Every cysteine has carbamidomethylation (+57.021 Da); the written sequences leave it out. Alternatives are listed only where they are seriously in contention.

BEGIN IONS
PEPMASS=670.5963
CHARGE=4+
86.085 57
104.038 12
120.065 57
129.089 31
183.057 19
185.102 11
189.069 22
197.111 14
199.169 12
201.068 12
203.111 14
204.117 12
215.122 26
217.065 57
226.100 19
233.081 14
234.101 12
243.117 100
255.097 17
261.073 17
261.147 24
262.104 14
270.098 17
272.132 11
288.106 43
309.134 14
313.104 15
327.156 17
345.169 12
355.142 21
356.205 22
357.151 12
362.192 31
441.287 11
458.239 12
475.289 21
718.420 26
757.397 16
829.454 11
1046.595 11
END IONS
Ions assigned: 475.289 = y4 | 718.420 = y7 | 829.454 = y8-NH3
Candidate: IELIASENFVSEAVMEAQGSVLTNK 60%
Precursor neutral mass: 2678.356 Da

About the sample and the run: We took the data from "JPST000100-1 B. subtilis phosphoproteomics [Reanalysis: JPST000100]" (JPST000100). Organism(s): Bacillus subtilis. Conditions of this sample: extract: phosphopeptide enrichment. Protease used: trypsin. The spectra were recorded on TripleTOF 5600.